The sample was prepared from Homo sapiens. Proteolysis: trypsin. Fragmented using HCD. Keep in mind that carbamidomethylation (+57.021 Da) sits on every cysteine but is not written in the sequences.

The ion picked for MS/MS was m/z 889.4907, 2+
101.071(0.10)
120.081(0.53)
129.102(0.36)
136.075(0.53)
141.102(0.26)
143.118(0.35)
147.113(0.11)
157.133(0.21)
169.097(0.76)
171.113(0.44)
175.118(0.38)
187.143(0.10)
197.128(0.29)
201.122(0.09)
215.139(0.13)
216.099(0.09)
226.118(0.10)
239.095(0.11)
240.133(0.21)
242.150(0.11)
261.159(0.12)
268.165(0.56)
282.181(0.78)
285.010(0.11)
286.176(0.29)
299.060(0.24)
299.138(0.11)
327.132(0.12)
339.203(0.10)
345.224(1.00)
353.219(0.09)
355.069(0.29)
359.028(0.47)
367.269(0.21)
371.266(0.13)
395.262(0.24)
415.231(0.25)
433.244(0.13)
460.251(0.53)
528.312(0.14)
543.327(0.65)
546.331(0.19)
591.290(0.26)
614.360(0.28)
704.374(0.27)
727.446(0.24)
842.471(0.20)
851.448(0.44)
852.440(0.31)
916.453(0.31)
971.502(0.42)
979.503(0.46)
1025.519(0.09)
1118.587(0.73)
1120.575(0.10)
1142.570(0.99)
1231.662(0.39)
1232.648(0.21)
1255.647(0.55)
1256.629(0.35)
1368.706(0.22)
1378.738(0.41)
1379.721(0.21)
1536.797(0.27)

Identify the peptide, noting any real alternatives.
GLAPALLYQFLMN[Deamidated]GIR
Reliability: 99%

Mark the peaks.
175.118 [y1+] | 345.224 [y3+] | 460.251 [y4+] | 591.290 [y5+] | 704.374 [y6+] | 851.448 [y7+] | 979.503 [y8+] | 1142.570 [y9+] | 1255.647 [y10+] | 171.113 [b2+] | 242.150 [b3+] | 339.203 [b4+] | 143.118 [a2+] | 240.133 [APA internal] | 282.181 [LAP internal] | 353.219 [LAPA internal] | 395.262 [PALL internal] | 101.071 [immonium Q] | 120.081 [immonium F] | 136.075 [immonium Y]

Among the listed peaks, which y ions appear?
y1, y3, y4, y5, y6, y7, y8, y9 and y10.

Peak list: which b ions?
b2, b3 and b4.